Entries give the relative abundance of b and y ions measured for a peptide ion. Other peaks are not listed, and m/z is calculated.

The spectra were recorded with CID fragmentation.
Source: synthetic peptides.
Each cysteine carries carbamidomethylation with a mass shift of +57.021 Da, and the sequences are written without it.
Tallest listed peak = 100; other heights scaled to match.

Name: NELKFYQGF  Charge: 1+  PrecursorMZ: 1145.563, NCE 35
(351.166 4) "y3"
(357.177 31) "b3"
(485.272 14) "b4"
(514.230 2) "y4"
(632.340 75) "b5"
(661.298 8) "y5"
(789.393 61) "y6"
(795.404 90) "b6"
(902.477 89) "y7"
(923.462 100) "b7"
(980.484 37) "b8"
(1031.520 8) "y8"

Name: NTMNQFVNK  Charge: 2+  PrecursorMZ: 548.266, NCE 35
(216.098 34) "b2"
(254.150 2) "y4++"
(261.156 39) "y2"
(347.138 12) "b3"
(360.224 22) "y3"
(440.721 16) "y7++"
(461.181 10) "b4"
(491.245 29) "y8++"
(507.293 41) "y4"
(589.240 13) "b5"
(635.351 17) "y5"
(736.308 10) "b6"
(749.394 93) "y6"
(835.377 18) "b7"
(880.435 100) "y7"
(949.420 15) "b8"
(981.482 2) "y8"

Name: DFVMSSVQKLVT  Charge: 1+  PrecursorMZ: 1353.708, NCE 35
(460.313 1) "y4"
(493.212 1) "b4"
(580.244 1) "b5"
(588.372 2) "y5"
(667.276 1) "b6"
(766.344 4) "b7"
(774.472 2) "y7"
(861.504 2) "y8"
(894.403 5) "b8"
(992.544 2) "y9"
(1022.498 6) "b9"
(1091.613 1) "y10"
(1135.582 71) "b10"
(1234.650 100) "b11"
(1238.681 6) "y11"

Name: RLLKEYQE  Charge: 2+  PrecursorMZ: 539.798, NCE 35
(270.192 13) "b2"
(276.119 14) "y2"
(320.711 3) "b5++"
(383.277 100) "b3"
(402.242 11) "b6++"
(405.206 3) "y6++"
(439.182 15) "y3"
(461.748 1) "y7++"
(466.272 27) "b7++"
(511.371 66) "b4"
(568.225 3) "y4"
(640.414 64) "b5"
(696.320 13) "y5"
(803.477 65) "b6"
(809.404 5) "y6"
(922.488 5) "y7"
(931.536 7) "b7"

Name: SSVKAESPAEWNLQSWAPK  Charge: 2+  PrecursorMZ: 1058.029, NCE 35
(315.203 3) "y3"
(402.235 3) "b4"
(473.272 8) "b5"
(501.282 4) "y4"
(588.314 11) "y5"
(602.314 19) "b6"
(643.804 1) "b12++"
(689.346 21) "b7"
(700.346 3) "b13++"
(713.859 4) "y12++"
(716.373 9) "y6"
(757.375 2) "y13++"
(764.376 1) "b14++"
(786.399 2) "b8"
(807.892 1) "b15++"
(821.897 2) "y14++"
(829.457 9) "y7"
(857.436 5) "b9"
(900.931 2) "b16++"
(921.463 35) "y16++"
(936.450 4) "b17++"
(943.500 18) "y8"
(970.997 14) "y17++"
(984.976 3) "b18++"
(986.479 15) "b10"
(1014.513 11) "y18++"
(1129.579 30) "y9"
(1172.558 9) "b11"
(1258.621 11) "y10"
(1286.601 4) "b12"
(1329.659 7) "y11"
(1399.685 8) "b13"
(1426.711 100) "y12"
(1513.743 58) "y13"
(1527.744 12) "b14"
(1614.776 5) "b15"
(1642.786 23) "y14"
(1713.823 30) "y15"
(1800.855 11) "b16"
(1841.918 1) "y16"
(1871.892 29) "b17"

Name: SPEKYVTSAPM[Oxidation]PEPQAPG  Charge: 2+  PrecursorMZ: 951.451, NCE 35
(314.135 1) "b3"
(442.230 6) "b4"
(469.241 27) "y5"
(605.293 7) "b5"
(695.336 35) "y7"
(704.361 52) "b6"
(717.334 2) "b13++"
(765.861 2) "b14++"
(794.887 3) "y15++"
(805.409 46) "b7"
(829.890 7) "b15++"
(842.371 7) "y8"
(859.409 4) "y16++"
(865.409 72) "b16++"
(892.441 80) "b8"
(907.935 6) "y17++"
(913.935 4) "b17++"
(939.424 66) "y9"
(963.478 85) "b9"
(1010.461 100) "y10"
(1060.531 4) "b10"
(1097.493 43) "y11"
(1198.541 52) "y12"
(1207.566 51) "b11"
(1297.609 6) "y13"
(1304.619 1) "b12"
(1433.662 43) "b13"
(1460.673 5) "y14"
(1588.768 1) "y15"
(1658.773 6) "b15"
(1729.810 14) "b16"

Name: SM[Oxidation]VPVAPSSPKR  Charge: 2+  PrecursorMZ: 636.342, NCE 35
(235.075 19) "b2"
(334.143 19) "b3"
(371.714 4) "y7++"
(400.267 3) "y3"
(431.196 2) "b4"
(469.775 39) "y9++"
(487.299 1) "y4"
(519.309 14) "y10++"
(530.264 5) "b5"
(574.331 3) "y5"
(592.826 3) "y11++"
(601.301 17) "b6"
(671.383 48) "y6"
(742.421 19) "y7"
(841.489 5) "y8"
(872.418 2) "b9"
(938.542 100) "y9"
(1037.610 7) "y10"
(1097.566 2) "b11"

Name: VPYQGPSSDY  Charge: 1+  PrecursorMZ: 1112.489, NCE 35
(384.140 2) "y3"
(471.172 3) "y4"
(488.250 17) "b4"
(545.272 12) "b5"
(568.225 13) "y5"
(625.246 40) "y6"
(642.325 2) "b6"
(729.357 5) "b7"
(753.305 25) "y7"
(816.389 8) "b8"
(916.368 23) "y8"
(931.416 100) "b9"
(1013.421 50) "y9"

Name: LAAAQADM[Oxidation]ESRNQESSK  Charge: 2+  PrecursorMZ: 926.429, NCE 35
(321.177 22) "y3"
(641.325 33) "b7"
(692.321 11) "y6"
(834.368 33) "y15++"
(848.422 22) "y7"
(853.376 11) "b16++"
(869.887 22) "y16++"
(917.403 100) "b9"
(935.454 33) "y8"
(1160.536 11) "b11"
(1211.532 56) "y10"
(1326.559 11) "y11"
(1397.596 22) "y12"
(1531.681 33) "b14"

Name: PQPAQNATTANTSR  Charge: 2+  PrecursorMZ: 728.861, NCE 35
(226.119 11) "b2"
(363.199 1) "y3"
(394.208 2) "b4"
(411.209 1) "y8++"
(477.242 3) "y4"
(522.267 3) "b5"
(532.260 1) "y10++"
(548.279 4) "y5"
(616.305 100) "y12++"
(636.310 2) "b6"
(649.326 6) "y6"
(680.334 4) "y13++"
(707.347 3) "b7"
(750.374 11) "y7"
(808.395 1) "b8"
(821.411 8) "y8"
(935.454 11) "y9"
(1063.513 8) "y10"
(1134.550 3) "y11"
(1231.603 92) "y12"

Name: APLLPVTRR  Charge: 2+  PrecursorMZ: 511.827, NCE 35
(169.097 10) "b2"
(175.119 25) "y1"
(266.172 2) "y4++"
(282.181 33) "b3"
(314.698 28) "y5++"
(331.220 8) "y2"
(371.240 34) "y6++"
(395.265 26) "b4"
(424.771 7) "b8++"
(427.782 27) "y7++"
(432.268 10) "y3"
(476.309 71) "y8++"
(492.318 25) "b5"
(531.336 7) "y4"
(591.386 11) "b6"
(628.389 100) "y5"
(692.434 4) "b7"
(741.473 17) "y6"
(848.535 30) "b8"
(854.557 6) "y7"

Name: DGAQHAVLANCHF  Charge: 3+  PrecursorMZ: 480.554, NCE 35
(166.086 31) "y1"
(173.056 7) "b2"
(244.093 6) "b3"
(289.113 11) "y4++"
(290.627 2) "b6++"
(303.145 5) "y2"
(324.632 32) "y5++"
(340.162 48) "b7++"
(372.151 8) "b4"
(381.174 80) "y6++"
(396.704 69) "b8++"
(430.708 8) "y7++"
(432.222 67) "b9++"
(463.176 88) "y3"
(466.226 33) "y8++"
(489.244 2) "b10++"
(509.210 6) "b5"
(534.756 23) "y9++"
(569.259 5) "b11++"
(577.219 92) "y4"
(580.247 14) "b6"
(598.785 42) "y10++"
(634.304 38) "y11++"
(637.788 23) "b12++"
(648.256 100) "y5"
(662.814 14) "y12++"
(679.316 56) "b7"
(761.340 60) "y6"
(792.400 21) "b8"
(860.408 2) "y7"
(863.437 6) "b9"

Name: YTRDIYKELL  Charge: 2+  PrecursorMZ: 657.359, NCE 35
(245.186 3) "y2"
(374.229 2) "y3"
(421.219 4) "b3"
(470.748 10) "b7++"
(502.324 6) "y4"
(525.303 2) "y8++"
(535.269 46) "b8++"
(536.246 32) "b4"
(575.827 1) "y9++"
(591.811 100) "b9++"
(649.330 11) "b5"
(665.387 2) "y5"
(778.471 3) "y6"
(812.394 45) "b6"
(940.489 37) "b7"
(1069.531 12) "b8"

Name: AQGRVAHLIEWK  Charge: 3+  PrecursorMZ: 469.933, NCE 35
(147.113 1) "y1"
(200.103 2) "b2"
(288.163 3) "y4++"
(333.192 55) "y2"
(344.705 1) "y5++"
(360.699 41) "b7++"
(413.226 8) "b4"
(417.241 39) "b8++"
(448.753 2) "y7++"
(462.235 5) "y3"
(473.783 7) "b9++"
(512.294 1) "b5"
(538.304 100) "b10++"
(575.319 23) "y4"
(576.338 7) "y9++"
(583.331 11) "b6"
(604.849 19) "y10++"
(631.344 10) "b11++"
(668.878 3) "y11++"
(688.403 24) "y5"
(720.390 10) "b7"
(825.462 2) "y6"
(833.474 1) "b8"